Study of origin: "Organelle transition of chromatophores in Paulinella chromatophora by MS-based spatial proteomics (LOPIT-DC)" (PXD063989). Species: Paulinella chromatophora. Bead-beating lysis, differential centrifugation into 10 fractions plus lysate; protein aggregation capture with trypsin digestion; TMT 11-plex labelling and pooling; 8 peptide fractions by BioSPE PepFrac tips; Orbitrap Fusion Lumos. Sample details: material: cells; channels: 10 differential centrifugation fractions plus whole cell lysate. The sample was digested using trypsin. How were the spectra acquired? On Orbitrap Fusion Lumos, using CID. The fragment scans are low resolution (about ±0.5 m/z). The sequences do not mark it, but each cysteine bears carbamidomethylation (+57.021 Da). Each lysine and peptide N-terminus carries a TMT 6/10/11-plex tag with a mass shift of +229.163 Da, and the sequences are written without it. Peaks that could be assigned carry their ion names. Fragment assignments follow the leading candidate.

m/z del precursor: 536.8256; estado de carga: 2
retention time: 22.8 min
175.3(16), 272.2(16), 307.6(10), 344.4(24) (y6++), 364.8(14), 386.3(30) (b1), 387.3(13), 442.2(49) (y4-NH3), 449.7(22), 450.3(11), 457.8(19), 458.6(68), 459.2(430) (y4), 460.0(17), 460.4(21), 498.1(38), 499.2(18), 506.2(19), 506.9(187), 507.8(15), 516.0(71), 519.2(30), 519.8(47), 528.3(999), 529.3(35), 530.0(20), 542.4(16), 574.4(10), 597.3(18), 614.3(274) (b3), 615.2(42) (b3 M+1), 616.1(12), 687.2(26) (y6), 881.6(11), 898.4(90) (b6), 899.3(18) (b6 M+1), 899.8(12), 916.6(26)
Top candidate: RIDAVNR
Confidence in the match: 50%
Close rivals: RLDAVNR 40%